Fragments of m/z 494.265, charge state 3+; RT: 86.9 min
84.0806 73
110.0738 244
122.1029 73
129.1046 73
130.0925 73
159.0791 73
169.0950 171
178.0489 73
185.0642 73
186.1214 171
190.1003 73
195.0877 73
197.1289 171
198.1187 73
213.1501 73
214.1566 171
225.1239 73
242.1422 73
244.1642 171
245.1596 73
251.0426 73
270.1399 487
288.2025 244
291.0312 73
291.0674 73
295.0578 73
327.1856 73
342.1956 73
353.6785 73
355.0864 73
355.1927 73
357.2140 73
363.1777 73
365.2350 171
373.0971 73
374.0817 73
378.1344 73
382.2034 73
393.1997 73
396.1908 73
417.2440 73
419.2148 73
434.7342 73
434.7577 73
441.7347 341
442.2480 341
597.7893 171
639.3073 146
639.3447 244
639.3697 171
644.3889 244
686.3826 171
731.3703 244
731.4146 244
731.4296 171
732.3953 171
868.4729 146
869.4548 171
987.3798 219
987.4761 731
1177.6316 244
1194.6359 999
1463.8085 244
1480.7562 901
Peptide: [+57.0215]-TKPTQHSVQELR
Probability: 80%
Could also be: TK[+57.0215]PTQHSVQELR (5%); none of these (15%)
The doubt is over which residue is modified.
From protein: CTP synthase (pyrG, O25116)
Protein positions: 189-200
Organism: Helicobacter pylori
Peaks accounted for (first sequence):
m/z 288.2025: y2
m/z 417.2440: y3
m/z 644.3889: y5
m/z 731.4146: y6
m/z 868.4729: y7
m/z 434.7342: y7++
m/z 1194.6359: y10
m/z 159.0791: b1
m/z 419.2148: b7++
m/z 357.2140: y6-H2O++
m/z 1177.6316: y10-NH3
m/z 270.1399: b2-NH3
m/z 732.3953: b6-H2O
m/z 84.0806: Imm-K-NH3
m/z 110.0738: Imm-H

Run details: The sample: organism: Helicobacter pylori. Cleavage enzyme: trypsin.